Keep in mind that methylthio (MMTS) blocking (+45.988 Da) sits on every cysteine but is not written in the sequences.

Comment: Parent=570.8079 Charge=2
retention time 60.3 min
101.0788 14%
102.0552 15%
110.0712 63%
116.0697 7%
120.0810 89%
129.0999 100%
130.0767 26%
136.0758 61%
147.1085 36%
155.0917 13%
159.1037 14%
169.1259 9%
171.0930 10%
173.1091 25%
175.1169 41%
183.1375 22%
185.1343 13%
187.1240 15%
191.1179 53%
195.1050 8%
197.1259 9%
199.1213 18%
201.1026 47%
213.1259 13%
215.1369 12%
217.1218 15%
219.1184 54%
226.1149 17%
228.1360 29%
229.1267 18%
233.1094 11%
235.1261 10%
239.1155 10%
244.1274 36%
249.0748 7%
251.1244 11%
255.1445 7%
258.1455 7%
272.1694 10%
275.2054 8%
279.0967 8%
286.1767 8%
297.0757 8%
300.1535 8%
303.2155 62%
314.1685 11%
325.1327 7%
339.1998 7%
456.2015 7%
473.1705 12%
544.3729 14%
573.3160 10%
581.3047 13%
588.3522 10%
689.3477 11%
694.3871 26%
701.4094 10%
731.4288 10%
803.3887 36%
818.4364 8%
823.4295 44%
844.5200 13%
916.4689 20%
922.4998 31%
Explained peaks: imm(F) = 120.08, y(2)+ = 303.22, imm(Y) = 136.08, a(2)+ = 191.12, b(2)-H2O+ = 201.10, y(6)+ = 823.43, y(1)+ = 175.12, y(7)+ = 922.50, y(5)+ = 694.39, imm(E) = 102.06, y(4)+ = 581.30
Leading candidate: AFVELYDKR (prob. 0.99)
Modified residues: none | Molecular formula: C53H81N13O15 | Share of listed intensity explained: 35% | Cleavages seen: 6 of 8 | From protein: Valine--tRNA ligase (valS, Q9PPE4)

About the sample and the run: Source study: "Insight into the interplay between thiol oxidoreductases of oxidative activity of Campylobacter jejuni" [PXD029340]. The sample comes from Campylobacter jejuni subsp. jejuni 81116. The sample: strain: 81116; genome: CP000814; material: cells; extract: periplasmic proteins (osmotic shock, TCA precipitation); medium: BHI with 5% fetal bovine serum; time: 16-18 h; setting: microaerobic, 37 °C. Digestion protease: trypsin. MS/MS acquired on Q Exactive.